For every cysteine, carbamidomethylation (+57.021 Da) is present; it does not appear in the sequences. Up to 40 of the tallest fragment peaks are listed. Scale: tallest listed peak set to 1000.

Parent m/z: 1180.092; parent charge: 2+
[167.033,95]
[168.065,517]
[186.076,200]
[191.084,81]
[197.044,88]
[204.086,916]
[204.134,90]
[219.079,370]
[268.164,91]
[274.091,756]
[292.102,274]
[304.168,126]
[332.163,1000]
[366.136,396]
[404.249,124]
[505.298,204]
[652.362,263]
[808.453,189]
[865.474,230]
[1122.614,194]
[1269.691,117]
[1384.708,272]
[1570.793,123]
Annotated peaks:
204.134 → y2 +GK
404.249 → y4 +SI
505.298 → y5 +T
652.362 → y6 +F
808.453 → y8 +GV
865.474 → y9 +G
1122.614 → y12 +GSL
1269.691 → y13 +F
1384.708 → y14 +D
1570.793 → y15 +W
219.079 → b2 +M[Oxidation]A
332.163 → b3 +I
268.164 → b3-CH4SO
191.084 → a2
304.168 → a3
Proposed sequence: M[Oxidation]AILGDTAWDFGSLGGVFTSIGK, 30% / M[Oxidation]AILGDTAWDFGSLGGVFTSLGK, 30% / M[Oxidation]AILGDTAWDFGSIGGVFTSIGK, 30%
Mass alone cannot separate the I and L versions.
Neutral mass: 2358.169 Da

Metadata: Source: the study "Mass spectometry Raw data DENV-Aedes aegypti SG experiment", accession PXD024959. Organisms in this study: Aedes aegypti and Dengue virus. Protease for the digest: trypsin.